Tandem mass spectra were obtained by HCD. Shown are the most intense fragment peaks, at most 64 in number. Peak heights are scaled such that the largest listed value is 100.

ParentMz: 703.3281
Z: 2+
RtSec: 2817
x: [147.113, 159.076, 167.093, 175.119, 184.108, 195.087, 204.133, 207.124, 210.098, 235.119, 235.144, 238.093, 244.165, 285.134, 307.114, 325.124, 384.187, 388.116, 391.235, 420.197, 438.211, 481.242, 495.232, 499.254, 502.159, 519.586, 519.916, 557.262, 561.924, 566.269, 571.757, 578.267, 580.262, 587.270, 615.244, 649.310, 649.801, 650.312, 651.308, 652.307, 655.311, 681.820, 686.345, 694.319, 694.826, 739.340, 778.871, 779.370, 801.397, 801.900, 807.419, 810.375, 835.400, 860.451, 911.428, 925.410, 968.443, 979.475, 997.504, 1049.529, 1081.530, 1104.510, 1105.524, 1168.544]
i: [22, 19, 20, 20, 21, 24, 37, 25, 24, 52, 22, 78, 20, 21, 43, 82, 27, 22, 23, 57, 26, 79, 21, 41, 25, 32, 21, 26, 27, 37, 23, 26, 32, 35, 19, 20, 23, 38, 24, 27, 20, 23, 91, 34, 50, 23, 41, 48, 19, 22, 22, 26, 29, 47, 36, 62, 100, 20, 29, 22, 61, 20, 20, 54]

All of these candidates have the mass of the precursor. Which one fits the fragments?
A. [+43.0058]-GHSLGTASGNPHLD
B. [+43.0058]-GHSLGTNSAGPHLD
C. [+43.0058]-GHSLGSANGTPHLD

A, i.e. [+43.0058]-GHSLGTASGNPHLD. Totals of matched b and y ions: 15 for A, 13 for B and 12 for C.

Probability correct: 99%
Labelled peaks:
- internal GT, 159.076
- internal PH-CO, 207.124
- a2, 210.098
- internal PH, 235.119
- b2, 238.093
- b3-H2O, 307.114
- b3, 325.124
- y3, 384.187
- b4-H2O, 420.197
- b4, 438.211
- y4, 481.242
- b5, 495.232
- b12-NH3(2+), 571.757
- b6-H2O, 578.267
- b12(2+), 580.262
- b7-H2O, 649.310
- y6, 652.307
- parent-H2O(2+), 694.319
- parent-NH3(2+), 694.826
- y7, 739.340
- y8, 810.375
- y9, 911.428
- b10, 925.410
- y10, 968.443
- y11, 1081.530
- y12, 1168.544